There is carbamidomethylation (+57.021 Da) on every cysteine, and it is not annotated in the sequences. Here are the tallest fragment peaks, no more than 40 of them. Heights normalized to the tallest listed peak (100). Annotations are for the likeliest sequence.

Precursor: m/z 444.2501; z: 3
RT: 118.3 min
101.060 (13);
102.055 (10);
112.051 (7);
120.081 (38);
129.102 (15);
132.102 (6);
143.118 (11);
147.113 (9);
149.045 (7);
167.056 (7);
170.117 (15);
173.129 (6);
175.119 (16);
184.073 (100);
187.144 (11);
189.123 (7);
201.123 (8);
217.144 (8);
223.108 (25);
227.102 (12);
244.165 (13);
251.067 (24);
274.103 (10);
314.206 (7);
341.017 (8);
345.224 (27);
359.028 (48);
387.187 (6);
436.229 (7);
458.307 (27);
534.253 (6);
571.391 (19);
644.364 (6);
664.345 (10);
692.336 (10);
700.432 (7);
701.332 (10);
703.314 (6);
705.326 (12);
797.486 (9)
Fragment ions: E immonium = 102.055, F immonium = 120.081, a2 = 173.129, y1 = 175.119, b2 = 201.123, int(SGE) = 274.103, y3 = 345.224, b4 = 387.187, y4 = 458.307, b5 = 534.253, y5 = 571.391, y6 = 700.432, y7 = 797.486
Top candidate: ISGEFPELLGIR
Confidence in the match: 99%
Formula: C61H99N15O18 | Calculated mass: 1329.7293 Da | Precursor error: -0.6 ppm | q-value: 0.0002 | Protein's organism: Chlorella vulgaris | Neutral mass: 1329.728 Da

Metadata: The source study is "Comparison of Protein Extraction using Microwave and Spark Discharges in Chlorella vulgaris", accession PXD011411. Sample origin: Chlorella vulgaris. Conditions of this sample: material: whole cells; treatment: spark discharge; extract: pellet; time: directly processed. Proteins were cut into peptides with trypsin. Peptides were fragmented with HCD and the spectra were recorded on Q Exactive.